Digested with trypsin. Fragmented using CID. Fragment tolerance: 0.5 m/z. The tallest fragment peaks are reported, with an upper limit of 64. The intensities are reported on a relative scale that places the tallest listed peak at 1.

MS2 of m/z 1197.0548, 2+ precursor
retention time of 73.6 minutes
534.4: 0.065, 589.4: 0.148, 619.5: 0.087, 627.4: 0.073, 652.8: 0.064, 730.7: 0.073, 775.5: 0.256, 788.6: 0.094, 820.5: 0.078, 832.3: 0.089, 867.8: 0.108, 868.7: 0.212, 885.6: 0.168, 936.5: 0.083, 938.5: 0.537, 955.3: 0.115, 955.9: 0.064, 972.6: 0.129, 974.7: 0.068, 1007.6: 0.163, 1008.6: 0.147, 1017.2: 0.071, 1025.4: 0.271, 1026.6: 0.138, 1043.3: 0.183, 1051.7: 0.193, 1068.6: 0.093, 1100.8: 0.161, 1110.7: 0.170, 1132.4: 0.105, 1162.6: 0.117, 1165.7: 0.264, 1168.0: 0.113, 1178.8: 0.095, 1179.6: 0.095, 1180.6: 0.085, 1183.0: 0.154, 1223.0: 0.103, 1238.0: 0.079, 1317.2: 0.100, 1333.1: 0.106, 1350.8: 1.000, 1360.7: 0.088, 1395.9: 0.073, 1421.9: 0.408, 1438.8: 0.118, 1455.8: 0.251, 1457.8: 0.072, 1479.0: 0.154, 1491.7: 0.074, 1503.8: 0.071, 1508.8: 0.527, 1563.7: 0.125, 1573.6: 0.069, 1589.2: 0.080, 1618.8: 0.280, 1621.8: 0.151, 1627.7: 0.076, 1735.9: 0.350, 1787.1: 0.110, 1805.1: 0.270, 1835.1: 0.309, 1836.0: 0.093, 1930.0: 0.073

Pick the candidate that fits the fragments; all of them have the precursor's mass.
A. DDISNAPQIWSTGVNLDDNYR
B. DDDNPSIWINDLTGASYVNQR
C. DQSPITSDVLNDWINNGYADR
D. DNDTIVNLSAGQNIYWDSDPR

The peptide is DNDTIVNLSAGQNIYWDSDPR (D). In terms of matched b and y ions, the counts are 3 for A, 1 for B, 1 for C and 21 for D.

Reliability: 99%
Peak assignments: 589.4 [y5], 775.5 [y6], 868.7 [b8-NH3 or y15++], 885.6 [b8], 938.5 [y7], 972.6 [b9], 974.7 [y17++], 1051.7 [y8], 1100.8 [b11], 1165.7 [y9], 1350.8 [y11], 1421.9 [y12], 1438.8 [b14-NH3], 1455.8 [b14], 1491.7 [y13-NH3], 1508.8 [y13], 1618.8 [b15], 1621.8 [y14], 1735.9 [y15], 1787.1 [b16-H2O], 1805.1 [b16], 1835.1 [y16], 1836.0 [y16 isotope], 1930.0 [y17-H2O]